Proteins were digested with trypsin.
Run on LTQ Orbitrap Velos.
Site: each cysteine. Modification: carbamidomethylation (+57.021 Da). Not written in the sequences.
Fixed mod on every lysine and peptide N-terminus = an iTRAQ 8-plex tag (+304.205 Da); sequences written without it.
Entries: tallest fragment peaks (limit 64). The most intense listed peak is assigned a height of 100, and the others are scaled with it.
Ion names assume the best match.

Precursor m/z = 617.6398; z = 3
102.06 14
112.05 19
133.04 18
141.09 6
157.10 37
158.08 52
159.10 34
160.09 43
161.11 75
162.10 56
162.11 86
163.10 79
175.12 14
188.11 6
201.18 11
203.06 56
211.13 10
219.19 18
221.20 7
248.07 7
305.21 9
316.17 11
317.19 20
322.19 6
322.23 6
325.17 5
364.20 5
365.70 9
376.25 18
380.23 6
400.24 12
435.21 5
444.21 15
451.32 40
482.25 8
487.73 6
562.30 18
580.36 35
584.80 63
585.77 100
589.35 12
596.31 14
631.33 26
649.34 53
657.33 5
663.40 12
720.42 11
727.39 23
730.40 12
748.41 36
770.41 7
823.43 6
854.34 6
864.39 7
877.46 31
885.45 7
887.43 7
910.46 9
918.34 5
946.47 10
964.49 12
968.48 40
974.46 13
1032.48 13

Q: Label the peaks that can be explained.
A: 451.32 y1 +K, 580.36 y2 +E, 727.39 y3 +M[+15.9949], 364.20 y3^2+, 887.43 y4 +C, 444.21 y4^2+, 974.46 y5 +S, 487.73 y5^2+, 376.25 b1 +A, 649.34 b4 +GES, 748.41 b5 +V, 877.46 b6 +E, 964.49 b7 +S, 663.40 y3-64, 823.43 y4-64, 435.21 y4-18^2+, 910.46 y5-64, 631.33 b4-18, 730.40 b5-18, 946.47 b7-18, 720.42 a5, 596.31 p-64^3+, 102.06 immonium E, 133.04 immonium C(cam), 305.21 cleaved tag

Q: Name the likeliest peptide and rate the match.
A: AGESVESCM[+15.9949]EK
ID confidence: confident

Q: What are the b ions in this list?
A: b1, b4, b5, b6 and b7.

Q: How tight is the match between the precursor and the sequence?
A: That is an error of -1.9 ppm, since the calculated m/z is 617.6410.